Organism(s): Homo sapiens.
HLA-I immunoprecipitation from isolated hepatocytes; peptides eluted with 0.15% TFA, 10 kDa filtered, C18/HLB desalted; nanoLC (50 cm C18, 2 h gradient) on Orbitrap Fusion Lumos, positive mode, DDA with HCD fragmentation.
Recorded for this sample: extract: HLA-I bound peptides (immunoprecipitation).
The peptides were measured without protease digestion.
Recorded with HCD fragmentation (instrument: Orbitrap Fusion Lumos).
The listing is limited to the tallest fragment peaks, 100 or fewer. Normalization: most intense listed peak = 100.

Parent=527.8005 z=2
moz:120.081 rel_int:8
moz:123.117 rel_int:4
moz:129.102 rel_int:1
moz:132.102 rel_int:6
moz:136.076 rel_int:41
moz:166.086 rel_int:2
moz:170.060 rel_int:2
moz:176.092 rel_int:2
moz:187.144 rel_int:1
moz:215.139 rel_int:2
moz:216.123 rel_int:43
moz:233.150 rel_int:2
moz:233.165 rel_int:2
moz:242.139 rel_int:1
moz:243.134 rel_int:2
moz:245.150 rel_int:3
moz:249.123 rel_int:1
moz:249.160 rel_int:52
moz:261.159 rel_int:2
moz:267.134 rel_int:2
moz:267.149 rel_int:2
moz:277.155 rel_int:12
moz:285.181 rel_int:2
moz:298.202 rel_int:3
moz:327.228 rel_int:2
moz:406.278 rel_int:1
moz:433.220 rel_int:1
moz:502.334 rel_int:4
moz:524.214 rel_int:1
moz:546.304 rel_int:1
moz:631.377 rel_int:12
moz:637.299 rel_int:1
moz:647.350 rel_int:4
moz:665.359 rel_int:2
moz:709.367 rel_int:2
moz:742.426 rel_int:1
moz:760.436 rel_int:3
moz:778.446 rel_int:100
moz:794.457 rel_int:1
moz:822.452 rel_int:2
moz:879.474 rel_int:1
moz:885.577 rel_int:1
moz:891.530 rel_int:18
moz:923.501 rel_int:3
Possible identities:
1. YLFERLTL 0.99
Elemental formula: C51H79N11O13
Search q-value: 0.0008
From protein: Ferritin light chain (FTL, P02792)
Protein's organism: Homo sapiens
Residues whose order the peaks leave open: none
What each peak is:
y1	132.102
y2	233.150
y4	502.334
y5	631.377
y6	778.446
y7	891.530
b2	277.155
b5	709.367
b6	822.452
b7	923.501
y2-H2O	215.139
y6-H2O	760.436
a2	249.160
a6	794.457
internal LF-CO	233.165
internal LF	261.159
internal FER	433.220
internal LFER	546.304
imm. F	120.081
imm. Y	136.076